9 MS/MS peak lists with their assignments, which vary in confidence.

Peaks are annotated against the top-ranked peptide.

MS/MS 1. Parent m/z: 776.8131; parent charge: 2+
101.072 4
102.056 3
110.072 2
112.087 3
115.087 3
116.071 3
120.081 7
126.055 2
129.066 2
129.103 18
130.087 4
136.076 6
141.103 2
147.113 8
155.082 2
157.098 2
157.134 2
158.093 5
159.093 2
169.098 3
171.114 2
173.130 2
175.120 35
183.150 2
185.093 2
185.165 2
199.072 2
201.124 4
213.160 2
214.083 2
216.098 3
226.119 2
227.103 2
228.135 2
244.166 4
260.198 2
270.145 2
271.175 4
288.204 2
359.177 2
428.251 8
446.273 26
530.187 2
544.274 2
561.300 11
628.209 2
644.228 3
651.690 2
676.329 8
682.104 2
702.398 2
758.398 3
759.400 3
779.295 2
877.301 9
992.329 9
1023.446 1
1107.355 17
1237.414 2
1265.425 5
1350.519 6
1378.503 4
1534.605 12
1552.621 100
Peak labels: imm(R-NH3) (112.087) | imm(F) (120.081) | y1-NH3 (158.093) | y1 (175.120) | b3-H2O (214.083) | y2-NH3 (271.175) | y2 (288.204) | y4 (446.273) | b5 (530.187) | y5-NH3 (544.274) | y5 (561.300) | y6 (676.329) | b8 (877.301) | b9 (992.329) | y9 (1023.446) | b10 (1107.355) | b12 (1265.425) | a13 (1350.519) | b13 (1378.503) | precursor (1552.621)
Candidate: GSSFEMTDDDSAIR plus a sodium ion in place of a proton (+21.982 Da), site not determined - 0.40

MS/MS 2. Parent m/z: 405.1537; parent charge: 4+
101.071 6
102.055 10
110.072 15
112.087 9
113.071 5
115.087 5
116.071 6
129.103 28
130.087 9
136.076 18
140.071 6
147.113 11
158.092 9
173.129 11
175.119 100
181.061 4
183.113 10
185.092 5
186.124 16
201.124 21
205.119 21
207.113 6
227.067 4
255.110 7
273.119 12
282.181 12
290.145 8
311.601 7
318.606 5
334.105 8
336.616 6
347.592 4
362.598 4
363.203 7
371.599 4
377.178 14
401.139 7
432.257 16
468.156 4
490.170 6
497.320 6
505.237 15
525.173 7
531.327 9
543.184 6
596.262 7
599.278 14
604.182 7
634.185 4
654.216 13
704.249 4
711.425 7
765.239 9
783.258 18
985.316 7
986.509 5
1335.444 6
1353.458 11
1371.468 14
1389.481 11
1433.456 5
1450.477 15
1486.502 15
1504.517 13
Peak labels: imm(E) (102.055) | imm(R-NH3) (112.087) | y1-NH3 (158.092) | y1 (175.119) | a2 (201.124) | y2-NH3 (273.119) | y2 (290.145) | y6^2 (336.616) | y3 (377.178) | y7^2 (401.139) | y5 (505.237) | y6-H2O (654.216) | y7-H2O (783.258) | y9-H2O (985.316) | y12-H2O (1371.468) | y12 (1389.481) | y13-H2O (1486.502) | y13 (1504.517)
Candidate: IDDRDSDEEGASDR, carrying a calcium ion in place of two protons (+37.947 Da) at an undetermined site - 0.90
Protein's organism: Homo sapiens

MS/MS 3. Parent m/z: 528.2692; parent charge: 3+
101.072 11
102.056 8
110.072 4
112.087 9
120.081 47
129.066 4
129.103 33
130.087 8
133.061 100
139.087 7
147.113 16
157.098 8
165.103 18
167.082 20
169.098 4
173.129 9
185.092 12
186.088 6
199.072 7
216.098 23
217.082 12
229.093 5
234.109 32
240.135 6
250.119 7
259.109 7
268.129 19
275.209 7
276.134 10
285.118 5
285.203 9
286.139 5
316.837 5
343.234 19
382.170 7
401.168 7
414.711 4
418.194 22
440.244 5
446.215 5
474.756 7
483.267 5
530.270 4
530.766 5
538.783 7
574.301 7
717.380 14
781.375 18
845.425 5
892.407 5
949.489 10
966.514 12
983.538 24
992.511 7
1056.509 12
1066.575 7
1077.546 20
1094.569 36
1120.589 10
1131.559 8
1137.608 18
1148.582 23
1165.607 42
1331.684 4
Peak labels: imm(Q) (101.072) | imm(R-NH3) (112.087) | y1 (133.061) | internal PS-CO (157.098) | internal PS-H2O (167.082) | internal AP (169.098) | internal PS (185.092) | internal AN (186.088) | y2-H2O (216.098) | y2-NH3 (217.082) | internal NN (229.093) | y2 (234.109) | internal PST-H2O (268.129) | b2 (285.203) | internal PST (286.139) | y4-NH3 (401.168) | y4 (418.194) | b8^2 (440.244) | b9-H2O^2 (474.756) | b10-H2O^2 (538.783) | b11-H2O^2 (574.301) | b9-NH3 (949.489) | b9 (966.514) | a10 (1066.575) | b10-NH3 (1077.546) | b10 (1094.569) | a11 (1137.608) | b11-NH3 (1148.582) | b11 (1165.607) | b13-H2O (1331.684)
Candidate: RKPPTANNSQAPSTN - 0.99
PTMs: none
Chemical formula: C64H107N23O24
Theoretical neutral mass: 1581.7859 Da
Precursor mass error: -0.1 ppm
Protein's organism: Homo sapiens

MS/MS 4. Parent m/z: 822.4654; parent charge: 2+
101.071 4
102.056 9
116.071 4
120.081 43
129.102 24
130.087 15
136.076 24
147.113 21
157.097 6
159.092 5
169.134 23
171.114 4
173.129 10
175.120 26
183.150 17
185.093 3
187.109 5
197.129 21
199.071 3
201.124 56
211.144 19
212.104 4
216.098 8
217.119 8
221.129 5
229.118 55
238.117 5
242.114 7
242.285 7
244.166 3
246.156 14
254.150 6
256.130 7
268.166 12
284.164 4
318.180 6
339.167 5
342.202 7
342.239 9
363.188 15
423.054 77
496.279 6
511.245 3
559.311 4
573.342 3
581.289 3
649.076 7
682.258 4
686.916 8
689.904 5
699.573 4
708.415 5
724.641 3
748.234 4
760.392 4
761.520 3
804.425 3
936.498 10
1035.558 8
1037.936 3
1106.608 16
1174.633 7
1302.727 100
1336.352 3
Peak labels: imm(E) (102.056) | y1-H2O (129.102) | y1-NH3 (130.087) | y1 (147.113) | a2 (201.124) | b2 (229.118) | internal PVA (268.166) | b3 (342.202) | y3 (363.188) | y5 (559.311) | y8 (936.498) | y10 (1106.608) | y12 (1302.727)
Candidate: DLLPVAVEILPVSEK + a sodium ion in place of a proton (+21.982 Da) (site open) - 0.90
Protein's organism: Homo sapiens

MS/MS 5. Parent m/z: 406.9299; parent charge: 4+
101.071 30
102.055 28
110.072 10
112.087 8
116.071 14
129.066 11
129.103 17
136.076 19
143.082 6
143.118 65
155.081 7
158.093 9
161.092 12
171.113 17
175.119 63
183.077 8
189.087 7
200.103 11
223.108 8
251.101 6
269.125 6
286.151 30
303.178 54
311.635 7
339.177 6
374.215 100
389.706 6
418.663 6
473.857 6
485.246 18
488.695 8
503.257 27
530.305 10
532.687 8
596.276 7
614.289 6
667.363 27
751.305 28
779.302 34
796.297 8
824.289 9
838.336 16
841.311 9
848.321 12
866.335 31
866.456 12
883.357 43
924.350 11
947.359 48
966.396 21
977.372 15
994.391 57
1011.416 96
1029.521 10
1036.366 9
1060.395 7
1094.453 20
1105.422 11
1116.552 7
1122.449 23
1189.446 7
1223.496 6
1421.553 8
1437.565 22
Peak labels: imm(Q) (101.071) | imm(E) (102.055) | imm(R-NH3) (112.087) | a2 (143.118) | y1-NH3 (158.093) | b2 (171.113) | y1 (175.119) | internal QA (200.103) | y2-NH3 (286.151) | y2 (303.178) | y3 (374.215) | y4-H2O (485.246) | y4 (503.257) | y5-NH3 (614.289) | a8 (751.305) | b8 (779.302) | a9 (838.336) | b9-H2O (848.321) | b9 (866.335) | a10 (966.396) | b10-NH3 (977.372) | b10 (994.391) | a11 (1094.453) | b11-NH3 (1105.422) | b11 (1122.449) | y13-NH3 (1437.565)
Candidate: AVQAQGGESQQEAQR with a calcium ion in place of two protons (+37.947 Da) (unlocalised) - 0.90
Protein's organism: Homo sapiens

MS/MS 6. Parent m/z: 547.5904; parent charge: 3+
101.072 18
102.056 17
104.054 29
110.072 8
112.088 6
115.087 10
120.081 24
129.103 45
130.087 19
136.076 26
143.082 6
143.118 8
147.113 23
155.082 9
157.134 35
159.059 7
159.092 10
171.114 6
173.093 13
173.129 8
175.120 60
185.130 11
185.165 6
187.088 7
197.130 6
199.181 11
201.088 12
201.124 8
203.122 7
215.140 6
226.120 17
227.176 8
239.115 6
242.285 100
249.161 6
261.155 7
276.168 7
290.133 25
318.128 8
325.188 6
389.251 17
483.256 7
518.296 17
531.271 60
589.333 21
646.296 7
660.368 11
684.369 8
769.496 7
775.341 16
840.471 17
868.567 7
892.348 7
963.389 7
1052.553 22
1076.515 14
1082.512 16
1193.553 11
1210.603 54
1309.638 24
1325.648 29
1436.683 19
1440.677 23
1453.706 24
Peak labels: imm(Q) (101.072) | a1 (102.056) | imm(M) (104.054) | imm(R-NH3) (112.088) | a2 (173.093) | y1 (175.120) | b2 (201.088) | y2 (276.168) | y3 (389.251) | y4 (518.296) | y5 (589.333) | y6 (660.368) | b8-H2O (892.348) | b9-H2O (963.389) | y10 (1082.512) | y11-NH3 (1193.553) | y12 (1309.638) | y13 (1440.677)
Candidate: EAMVQAEEAAAEITR with a sodium ion in place of a proton (+21.982 Da) (unlocalised) - 0.90
Protein's organism: Homo sapiens

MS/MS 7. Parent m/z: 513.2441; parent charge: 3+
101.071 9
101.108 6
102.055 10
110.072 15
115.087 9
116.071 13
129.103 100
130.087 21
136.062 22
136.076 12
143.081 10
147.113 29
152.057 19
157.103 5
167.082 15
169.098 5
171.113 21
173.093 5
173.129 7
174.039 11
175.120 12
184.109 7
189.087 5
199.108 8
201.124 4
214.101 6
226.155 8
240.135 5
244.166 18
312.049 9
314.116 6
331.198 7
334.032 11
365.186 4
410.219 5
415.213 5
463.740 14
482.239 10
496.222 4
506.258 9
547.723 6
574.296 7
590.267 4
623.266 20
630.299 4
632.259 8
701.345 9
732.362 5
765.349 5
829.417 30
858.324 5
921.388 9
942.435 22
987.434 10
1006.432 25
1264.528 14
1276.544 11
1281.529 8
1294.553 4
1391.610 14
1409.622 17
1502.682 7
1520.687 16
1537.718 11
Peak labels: imm(Q) (101.071) | a1 (101.108) | imm(E) (102.055) | b2^2 (129.103) | y1-NH3 (130.087) | y1 (147.113) | y2-H2O (226.155) | y2 (244.166) | y3 (331.198) | b9^2 (547.723) | y11-H2O^2 (632.259) | b11-H2O (1276.544) | y11 (1281.529) | b11 (1294.553) | b12 (1391.610) | y12 (1409.622) | precursor (1537.718)
Candidate: KKEEPSQNDISPK + a calcium ion in place of two protons (+37.947 Da) (site open) - 0.90
Protein's organism: Homo sapiens

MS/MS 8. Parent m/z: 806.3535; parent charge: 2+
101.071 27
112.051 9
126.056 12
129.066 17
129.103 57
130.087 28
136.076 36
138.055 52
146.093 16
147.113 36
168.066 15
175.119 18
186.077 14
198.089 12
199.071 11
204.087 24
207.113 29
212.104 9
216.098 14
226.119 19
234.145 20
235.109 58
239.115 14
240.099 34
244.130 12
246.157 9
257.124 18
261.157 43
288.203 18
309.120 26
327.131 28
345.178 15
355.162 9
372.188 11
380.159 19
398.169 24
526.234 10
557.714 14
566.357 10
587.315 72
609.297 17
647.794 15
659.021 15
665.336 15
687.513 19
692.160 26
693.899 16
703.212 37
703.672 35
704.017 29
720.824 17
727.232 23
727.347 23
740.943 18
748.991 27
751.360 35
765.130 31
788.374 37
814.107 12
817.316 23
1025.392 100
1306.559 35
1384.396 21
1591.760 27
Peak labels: imm(Q) (101.071) | y1-H2O (129.103) | y1-NH3 (130.087) | imm(Y) (136.076) | y1 (147.113) | a2 (207.113) | y2 (234.145) | b2 (235.109) | internal NDP (327.131) | y3-NH3 (345.178) | y5 (587.315) | b9 (1025.392) | y11 (1306.559)
Candidate: YAAPEQNNDPQQSK, carrying a sodium ion in place of a proton (+21.982 Da) at an undetermined site - 0.40

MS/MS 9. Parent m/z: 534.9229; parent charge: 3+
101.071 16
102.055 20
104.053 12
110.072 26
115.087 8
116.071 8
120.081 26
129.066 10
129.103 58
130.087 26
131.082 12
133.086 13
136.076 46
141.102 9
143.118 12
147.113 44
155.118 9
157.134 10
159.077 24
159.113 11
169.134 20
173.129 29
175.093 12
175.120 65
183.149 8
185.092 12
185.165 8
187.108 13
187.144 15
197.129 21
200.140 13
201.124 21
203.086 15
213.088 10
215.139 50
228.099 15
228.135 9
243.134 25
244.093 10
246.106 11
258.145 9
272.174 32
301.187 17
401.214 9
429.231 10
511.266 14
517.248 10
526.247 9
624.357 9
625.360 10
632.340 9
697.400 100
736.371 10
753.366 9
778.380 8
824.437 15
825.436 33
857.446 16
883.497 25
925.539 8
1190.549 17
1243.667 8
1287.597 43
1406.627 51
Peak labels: imm(Q) (101.071) | imm(M) (104.053) | a2 (175.093) | y1 (175.120) | b2 (203.086) | y2 (272.174) | y14^2 (736.371) | y11 (1190.549) | y12 (1287.597)
Candidate: MALPPQEDATASPPR with a sodium ion in place of a proton (+21.982 Da); the site is not settled - 0.20; alternatively TYSC[Carbamidomethyl]VHC[Carbamidomethyl]RAHLAK - 0.10

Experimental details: Species: Homo sapiens. Protease used: trypsin. Spectrometer: Q Exactive. Note that fragments of known charge are reported as if singly charged.